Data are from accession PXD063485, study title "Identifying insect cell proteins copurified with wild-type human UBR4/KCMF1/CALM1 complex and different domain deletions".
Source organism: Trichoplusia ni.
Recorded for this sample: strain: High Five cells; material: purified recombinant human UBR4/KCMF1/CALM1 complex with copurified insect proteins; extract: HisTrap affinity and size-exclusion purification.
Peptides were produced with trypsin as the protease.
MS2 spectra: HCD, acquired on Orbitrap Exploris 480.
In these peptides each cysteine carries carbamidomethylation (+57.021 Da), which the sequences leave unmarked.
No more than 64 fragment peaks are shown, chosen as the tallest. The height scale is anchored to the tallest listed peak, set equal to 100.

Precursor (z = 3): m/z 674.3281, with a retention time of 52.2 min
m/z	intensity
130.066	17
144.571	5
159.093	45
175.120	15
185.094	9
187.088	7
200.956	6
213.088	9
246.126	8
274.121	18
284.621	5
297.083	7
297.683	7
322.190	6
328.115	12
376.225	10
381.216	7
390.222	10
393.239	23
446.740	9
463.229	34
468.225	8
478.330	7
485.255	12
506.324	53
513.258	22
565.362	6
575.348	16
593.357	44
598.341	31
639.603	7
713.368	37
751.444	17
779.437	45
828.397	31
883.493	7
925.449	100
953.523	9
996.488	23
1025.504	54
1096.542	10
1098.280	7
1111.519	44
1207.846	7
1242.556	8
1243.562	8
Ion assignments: {"y1 +R": 175.120, "y2 +F": 322.190, "y3 +Y": 485.255, "y4 +L": 598.341, "y5 +D": 713.368, "y6 +D": 828.397, "y7 +P": 925.449, "y7²⁺": 463.229, "y8 +A": 996.488, "y9 +D": 1111.519, "y10 +M": 1242.556, "b3 +RHV": 393.239, "b4 +I": 506.324, "b5 +S": 593.357, "b6 +W": 779.437, "b6²⁺": 390.222, "b8 +MD": 1025.504, "b8²⁺": 513.258, "b9 +A": 1096.542, "y3-NH3": 468.225, "b5-H2O": 575.348, "b6-H2O²⁺": 381.216, "b7-H2O²⁺": 446.740, "a4": 478.330, "a5": 565.362, "a6": 751.444, "internal PD-CO": 185.094, "internal PD": 213.088, "internal SW-CO": 246.126, "internal SW": 274.121, "internal PDD": 328.115, "immonium W": 159.093, "y10 13C": 1243.562}
Plausible peptides:
- RHVISWMDAPDDLYFR (confidence 0.99)
Mods: none
Chemical formula: C92H133N25O25S
Share of listed intensity explained: 88%
Backbone bonds with an ion: 13 of 15
Precursor neutral mass: 2019.962 Da
Residues the ladder does not order: R1-V3